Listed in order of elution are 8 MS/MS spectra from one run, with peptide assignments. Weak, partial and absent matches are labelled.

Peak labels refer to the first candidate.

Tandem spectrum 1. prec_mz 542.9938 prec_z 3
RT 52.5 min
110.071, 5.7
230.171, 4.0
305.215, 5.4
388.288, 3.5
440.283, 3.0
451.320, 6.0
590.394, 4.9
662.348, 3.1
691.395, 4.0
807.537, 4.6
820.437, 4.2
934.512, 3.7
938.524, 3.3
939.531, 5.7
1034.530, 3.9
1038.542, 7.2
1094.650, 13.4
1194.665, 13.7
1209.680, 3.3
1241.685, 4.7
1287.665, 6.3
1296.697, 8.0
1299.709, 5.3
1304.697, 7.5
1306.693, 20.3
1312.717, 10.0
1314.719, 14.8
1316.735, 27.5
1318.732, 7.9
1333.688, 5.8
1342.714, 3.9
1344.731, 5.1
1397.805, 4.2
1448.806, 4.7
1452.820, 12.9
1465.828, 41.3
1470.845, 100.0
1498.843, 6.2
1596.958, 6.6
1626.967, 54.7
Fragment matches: 451.320 [y1], 807.537 [y4], 1094.650 [y7], 1209.680 [y8], 691.395 [b4], 820.437 [b5], 590.394 [y2-NH3], 1626.967 [p], 305.215 [cleaved tag]
Plausible peptides:
1. [+304.2071]-LDASESLRK[+304.2071] [0.90]
Modifications: a TMTpro tag on the N-terminus and a TMTpro tag on K9 | Theoretical neutral mass: 1625.9598 Da | Mass error: -0.1 ppm | Measured neutral mass: 1625.960 Da

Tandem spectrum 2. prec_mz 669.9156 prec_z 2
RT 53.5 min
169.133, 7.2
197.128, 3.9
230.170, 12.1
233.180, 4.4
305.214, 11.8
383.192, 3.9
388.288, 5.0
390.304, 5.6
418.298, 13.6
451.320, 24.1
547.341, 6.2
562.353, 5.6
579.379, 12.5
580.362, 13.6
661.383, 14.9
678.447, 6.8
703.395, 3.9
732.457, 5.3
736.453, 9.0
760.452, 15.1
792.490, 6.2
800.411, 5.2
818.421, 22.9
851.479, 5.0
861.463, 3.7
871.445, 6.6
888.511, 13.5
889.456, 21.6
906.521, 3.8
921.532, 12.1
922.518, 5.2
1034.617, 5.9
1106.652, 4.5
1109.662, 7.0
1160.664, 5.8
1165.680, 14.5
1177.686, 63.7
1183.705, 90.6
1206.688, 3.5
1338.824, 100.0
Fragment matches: 451.320 [y1], 921.532 [y6], 418.298 [b1], 888.511 [b6], 732.457 [y4-H2O], 390.304 [a1], 1338.824 [p], 305.214 [cleaved tag]
Plausible peptides:
1. [+304.2071]-LNGEVAK[+304.2071] [0.25]
2. [+304.2071]-LNEGVAK[+304.2071] [0.05]
The order of two neighbouring residues is in doubt.
Measured neutral mass: 1337.817 Da

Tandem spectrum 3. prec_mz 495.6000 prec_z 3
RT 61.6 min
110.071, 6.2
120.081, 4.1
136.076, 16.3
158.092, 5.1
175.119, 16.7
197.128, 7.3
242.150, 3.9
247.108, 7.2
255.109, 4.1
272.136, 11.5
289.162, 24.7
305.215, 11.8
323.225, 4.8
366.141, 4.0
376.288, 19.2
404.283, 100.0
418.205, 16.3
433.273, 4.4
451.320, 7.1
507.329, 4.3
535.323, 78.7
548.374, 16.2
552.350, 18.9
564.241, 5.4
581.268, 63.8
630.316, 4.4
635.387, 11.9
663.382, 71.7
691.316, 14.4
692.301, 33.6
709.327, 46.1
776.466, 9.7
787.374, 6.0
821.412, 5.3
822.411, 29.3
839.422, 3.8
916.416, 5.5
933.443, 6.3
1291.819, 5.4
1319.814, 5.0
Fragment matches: 175.119 [y1], 289.162 [y2], 418.205 [y3], 581.268 [y4], 709.327 [y5], 822.411 [y6], 404.283 [b1], 535.323 [b2], 663.382 [b3], 776.466 [b4], 158.092 [y1-NH3], 272.136 [y2-NH3], 564.241 [y4-NH3], 691.316 [y5-H2O], 692.301 [y5-NH3], 933.443 [y7-NH3], 376.288 [a1], 507.329 [a2], 635.387 [a3], 242.150 [int QL], 136.076 [immonium Y], 305.215 [cleaved tag]
Plausible peptides:
1. [+304.2071]-VMQLQYENR [0.99]
Modifications: a TMTpro tag on the N-terminus | Theoretical neutral mass: 1483.7778 Da | Mass error: +0.3 ppm | Measured neutral mass: 1483.778 Da

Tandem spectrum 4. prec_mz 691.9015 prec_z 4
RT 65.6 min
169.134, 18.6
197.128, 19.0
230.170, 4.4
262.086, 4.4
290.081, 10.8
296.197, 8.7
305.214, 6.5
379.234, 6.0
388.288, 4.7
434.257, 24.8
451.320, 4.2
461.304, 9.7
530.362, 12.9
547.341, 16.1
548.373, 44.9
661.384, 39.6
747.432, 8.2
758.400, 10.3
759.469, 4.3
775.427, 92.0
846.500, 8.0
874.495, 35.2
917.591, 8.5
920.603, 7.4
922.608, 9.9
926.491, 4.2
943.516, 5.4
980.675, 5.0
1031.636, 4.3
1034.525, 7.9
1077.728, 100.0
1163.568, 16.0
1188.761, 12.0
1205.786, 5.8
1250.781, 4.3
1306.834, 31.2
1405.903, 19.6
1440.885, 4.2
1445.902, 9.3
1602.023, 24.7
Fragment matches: 451.320 [y1], 548.373 [y2], 980.675 [y3], 1077.728 [y4], 1205.786 [y5], 1306.834 [y6], 1405.903 [y7], 1602.023 [y9], 434.257 [b1], 547.341 [b2], 661.384 [b3], 775.427 [b4], 874.495 [b5], 1034.525 [b6], 1163.568 [b7], 530.362 [y2-H2O], 1188.761 [y5-NH3], 758.400 [b4-NH3], 747.432 [a4], 846.500 [a5], 169.134 [int PV-CO], 197.128 [int PV], 262.086 [int C[+57.0215]E-CO], 290.081 [int C[+57.0215]E], 296.197 [int PVV], 759.469 [int TQPK[+304.2071]], 305.214 [cleaved tag]
Plausible peptides:
1. [+304.2071]-ELNNVC[+57.0215]EPVVTQPK[+304.2071]PK[+304.2071] [0.99]
Modifications: a TMTpro tag on the N-terminus, carbamidomethylation on C6, a TMTpro tag on K14 and a TMTpro tag on K16 | Theoretical neutral mass: 2763.5775 Da | Mass error: -0.2 ppm | Measured neutral mass: 2763.577 Da

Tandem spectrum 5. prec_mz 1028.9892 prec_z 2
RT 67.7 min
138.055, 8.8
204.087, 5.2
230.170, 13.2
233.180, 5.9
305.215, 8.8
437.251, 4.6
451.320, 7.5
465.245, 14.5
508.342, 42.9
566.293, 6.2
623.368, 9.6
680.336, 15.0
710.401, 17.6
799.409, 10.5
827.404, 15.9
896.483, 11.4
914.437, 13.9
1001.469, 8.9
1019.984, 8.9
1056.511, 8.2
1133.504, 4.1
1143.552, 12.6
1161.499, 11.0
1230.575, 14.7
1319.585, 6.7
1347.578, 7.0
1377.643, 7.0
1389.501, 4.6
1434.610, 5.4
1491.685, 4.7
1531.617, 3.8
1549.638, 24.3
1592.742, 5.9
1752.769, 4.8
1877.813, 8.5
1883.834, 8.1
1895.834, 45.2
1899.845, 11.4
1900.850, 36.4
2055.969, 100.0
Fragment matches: 451.320 [y1], 508.342 [y2], 623.368 [y3], 710.401 [y4], 896.483 [y5], 1056.511 [y6], 1143.552 [y7], 1230.575 [y8], 1377.643 [y9], 1491.685 [y10], 1592.742 [y11], 465.245 [b1], 566.293 [b2], 680.336 [b3], 827.404 [b4], 914.437 [b5], 1001.469 [b6], 1161.499 [b7], 1347.578 [b8], 1434.610 [b9], 1549.638 [b10], 1531.617 [b10-H2O], 437.251 [a1], 799.409 [a4], 1133.504 [a7], 1319.585 [a8], 1019.984 [p-H2O(2+)], 305.215 [cleaved tag]
Plausible peptides:
1. [+304.2071]-C[+57.0215]TNFSSC[+57.0215]WSDGK[+304.2071] [0.99]
Modifications: a TMTpro tag on the N-terminus, carbamidomethylation on C1, carbamidomethylation on C7 and a TMTpro tag on K12 | Theoretical neutral mass: 2055.9639 Da | Mass error: -0.0 ppm | Measured neutral mass: 2055.964 Da

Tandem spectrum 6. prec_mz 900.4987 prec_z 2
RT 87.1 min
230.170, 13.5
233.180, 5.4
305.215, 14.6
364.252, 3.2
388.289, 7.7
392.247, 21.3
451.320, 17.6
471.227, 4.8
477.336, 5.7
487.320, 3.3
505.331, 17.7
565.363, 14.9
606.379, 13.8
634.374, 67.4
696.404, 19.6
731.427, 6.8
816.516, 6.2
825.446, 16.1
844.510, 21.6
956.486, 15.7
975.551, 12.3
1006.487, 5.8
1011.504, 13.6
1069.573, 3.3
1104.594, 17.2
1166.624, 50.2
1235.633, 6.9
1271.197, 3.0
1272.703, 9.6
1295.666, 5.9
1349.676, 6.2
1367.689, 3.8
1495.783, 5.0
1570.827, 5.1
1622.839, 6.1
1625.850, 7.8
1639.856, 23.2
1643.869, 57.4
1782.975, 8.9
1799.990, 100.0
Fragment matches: 451.320 [y1], 565.363 [y2], 696.404 [y3], 825.446 [y4], 956.486 [y5], 1069.573 [y6], 1166.624 [y7], 1295.666 [y8], 392.247 [b1], 505.331 [b2], 634.374 [b3], 731.427 [b4], 844.510 [b5], 975.551 [b6], 1104.594 [b7], 1235.633 [b8], 1349.676 [b9], 487.320 [b2-H2O], 364.252 [a1], 477.336 [a2], 606.379 [a3], 816.516 [a5], 1799.990 [p], 471.227 [int EPLM], 305.215 [cleaved tag]
Plausible peptides:
1. [+304.2071]-SLEPLMEMNK[+304.2071] [0.99]
Modifications: a TMTpro tag on the N-terminus and a TMTpro tag on K10 | Theoretical neutral mass: 1798.9818 Da | Mass error: +0.6 ppm | Measured neutral mass: 1798.983 Da

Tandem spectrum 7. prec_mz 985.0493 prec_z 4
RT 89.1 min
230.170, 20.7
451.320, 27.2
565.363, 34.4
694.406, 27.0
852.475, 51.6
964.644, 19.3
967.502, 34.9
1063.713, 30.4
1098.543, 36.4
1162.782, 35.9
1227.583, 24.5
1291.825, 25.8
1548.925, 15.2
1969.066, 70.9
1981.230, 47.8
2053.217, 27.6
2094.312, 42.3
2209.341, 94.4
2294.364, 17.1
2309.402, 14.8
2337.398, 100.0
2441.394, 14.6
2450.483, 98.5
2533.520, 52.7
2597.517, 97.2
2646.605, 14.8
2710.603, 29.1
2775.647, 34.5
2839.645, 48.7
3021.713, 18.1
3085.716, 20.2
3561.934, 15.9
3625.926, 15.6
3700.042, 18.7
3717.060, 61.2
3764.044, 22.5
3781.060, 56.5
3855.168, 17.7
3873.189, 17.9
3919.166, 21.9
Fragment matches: 451.320 [y1], 565.363 [y2], 694.406 [y3], 852.475 [y5], 967.502 [y6], 1098.543 [y7], 1227.583 [y8], 964.644 [b3], 1063.713 [b4], 1162.782 [b5], 1291.825 [b6], 1548.925 [b8], 1981.230 [b9], 2094.312 [b10], 2209.341 [b11], 2337.398 [b12], 2450.483 [b13], 2597.517 [b14], 2710.603 [b15], 2839.645 [b16], 3085.716 [b18], 2533.520 [b14-CH4SO], 2646.605 [b15-CH4SO], 2775.647 [b16-CH4SO], 3021.713 [b18-CH4SO], 2309.402 [a12]
Plausible peptides:
1. [+304.2071]-K[+304.2071]LNVVEQEK[+304.2071]IDQLM[+15.9949]IEMDGTENK[+304.2071] [0.99]
Modifications: a TMTpro tag on the N-terminus, a TMTpro tag on K1, a TMTpro tag on K9, oxidation on M14 and a TMTpro tag on K23 | Theoretical neutral mass: 3936.1694 Da | Mass error: -0.3 ppm | Measured neutral mass: 3936.168 Da

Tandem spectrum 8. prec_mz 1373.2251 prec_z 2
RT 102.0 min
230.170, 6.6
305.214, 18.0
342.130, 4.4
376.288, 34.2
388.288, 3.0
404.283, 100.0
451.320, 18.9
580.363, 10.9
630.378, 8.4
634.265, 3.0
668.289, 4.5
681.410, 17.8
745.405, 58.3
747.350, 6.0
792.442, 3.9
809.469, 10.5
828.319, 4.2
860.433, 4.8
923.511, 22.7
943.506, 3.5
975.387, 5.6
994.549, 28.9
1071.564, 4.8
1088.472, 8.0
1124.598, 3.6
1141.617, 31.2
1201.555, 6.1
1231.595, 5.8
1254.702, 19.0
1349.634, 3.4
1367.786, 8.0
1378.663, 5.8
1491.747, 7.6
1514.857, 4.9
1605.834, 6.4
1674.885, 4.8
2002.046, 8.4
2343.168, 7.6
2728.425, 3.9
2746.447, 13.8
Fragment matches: 451.320 [y1], 580.363 [y2], 681.410 [y3], 809.469 [y4], 923.511 [y5], 994.549 [y6], 1141.617 [y7], 1254.702 [y8], 1367.786 [y9], 1514.857 [y10], 1674.885 [y11], 404.283 [b1], 630.378 [b3], 745.405 [b4], 943.506 [b6], 1071.564 [b7], 1231.595 [b8], 1378.663 [b9], 1491.747 [b10], 792.442 [y4-NH3], 1124.598 [y7-NH3], 376.288 [a1], 342.130 [int PED], 634.265 [int PTQC[+57.0215]F], 668.289 [int PEDPTQ], 747.350 [int PTQC[+57.0215]FL], 305.214 [cleaved tag]
Plausible peptides:
1. [+304.2071]-VPEDPTQC[+57.0215]FLLFANQTEK[+304.2071] [0.99]
Modifications: a TMTpro tag on the N-terminus, carbamidomethylation on C8 and a TMTpro tag on K18 | Theoretical neutral mass: 2744.4340 Da | Mass error: +0.6 ppm | Measured neutral mass: 2744.436 Da

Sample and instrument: Material from Rattus norvegicus was analysed. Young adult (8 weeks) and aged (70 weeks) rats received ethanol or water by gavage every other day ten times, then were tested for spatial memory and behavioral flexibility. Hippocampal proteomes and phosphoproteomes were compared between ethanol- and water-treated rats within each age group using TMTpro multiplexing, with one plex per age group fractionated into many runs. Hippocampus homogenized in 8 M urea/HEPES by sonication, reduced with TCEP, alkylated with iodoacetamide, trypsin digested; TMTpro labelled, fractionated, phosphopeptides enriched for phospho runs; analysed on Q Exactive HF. The protease here was trypsin. Instrument: Q Exactive HF.